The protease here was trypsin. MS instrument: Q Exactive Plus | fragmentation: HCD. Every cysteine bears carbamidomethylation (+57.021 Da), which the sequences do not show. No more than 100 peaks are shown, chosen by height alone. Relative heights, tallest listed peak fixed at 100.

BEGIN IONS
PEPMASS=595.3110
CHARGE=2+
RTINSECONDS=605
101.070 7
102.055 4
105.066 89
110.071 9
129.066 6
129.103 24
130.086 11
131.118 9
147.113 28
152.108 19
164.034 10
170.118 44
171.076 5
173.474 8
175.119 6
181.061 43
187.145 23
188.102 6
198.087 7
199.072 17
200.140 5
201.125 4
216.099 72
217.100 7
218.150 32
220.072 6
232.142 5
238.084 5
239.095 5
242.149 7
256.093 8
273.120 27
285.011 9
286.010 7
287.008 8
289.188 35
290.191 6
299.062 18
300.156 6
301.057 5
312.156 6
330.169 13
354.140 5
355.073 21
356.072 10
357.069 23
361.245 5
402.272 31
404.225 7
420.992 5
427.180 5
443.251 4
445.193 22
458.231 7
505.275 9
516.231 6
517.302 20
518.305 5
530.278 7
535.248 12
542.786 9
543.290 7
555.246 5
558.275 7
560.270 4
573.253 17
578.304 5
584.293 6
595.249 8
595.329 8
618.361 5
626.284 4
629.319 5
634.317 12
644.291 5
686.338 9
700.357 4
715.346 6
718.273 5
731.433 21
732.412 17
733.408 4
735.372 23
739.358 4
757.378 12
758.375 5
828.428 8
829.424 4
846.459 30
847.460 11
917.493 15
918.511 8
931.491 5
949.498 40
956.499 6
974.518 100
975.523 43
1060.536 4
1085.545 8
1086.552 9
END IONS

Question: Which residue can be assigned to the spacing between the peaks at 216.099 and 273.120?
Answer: Taking the difference yields 57.021, in agreement with glycine (G), residue mass 57.021.

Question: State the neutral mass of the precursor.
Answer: The expression (m/z − 1.00728) × 2 evaluates to 1188.607 Da.

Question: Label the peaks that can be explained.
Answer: 147.113 (y1+ +K), 218.150 (y2+ +A), 289.188 (y3+ +A), 402.272 (y4+ +L), 517.302 (y5+ +D), 731.433 (y6+ +K(+86.04)), 846.459 (y7+ +D), 917.493 (y8+ +A), 974.518 (y9+ +G), 216.099 (b2+ +SQ), 273.120 (b3+ +G), 129.103 (y1-H2O+), 130.086 (y1-NH3+), 200.140 (y2-H2O+), 201.125 (y2-NH3+), 956.499 (y9-H2O+), 1085.545 (y10-NH3+), 542.786 (y10-H2O++), 198.087 (b2-H2O+), 199.072 (b2-NH3+), 256.093 (b3-NH3+), 188.102 (a2+), 300.156 (internal DLA), 443.251 (internal K(+86.04)DL), 445.193 (internal DK(+86.04)D), 516.231 (internal ADK(+86.04)D), 558.275 (internal DK(+86.04)DL), 101.070 (Q immonium), 217.100 (b2+ 13C), 290.191 (y3+ 13C), 518.305 (y5+ 13C), 543.290 (y10-H2O++ 13C), 847.460 (y7+ 13C), 975.523 (y9+ 13C), 1086.552 (y10-NH3+ 13C)

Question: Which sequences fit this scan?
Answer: SQGADK(+86.04)DLAAK 90%

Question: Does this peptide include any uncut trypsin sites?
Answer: Missed sites: 0.

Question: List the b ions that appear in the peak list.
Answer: b2 and b3.

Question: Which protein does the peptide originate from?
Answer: Microtubule-actin cross-linking factor 1, isoforms 6/7 (Macf1, Q69ZZ9), residues 1881 to 1891.

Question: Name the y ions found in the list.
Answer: y1, y2, y3, y4, y5, y6, y7, y8 and y9.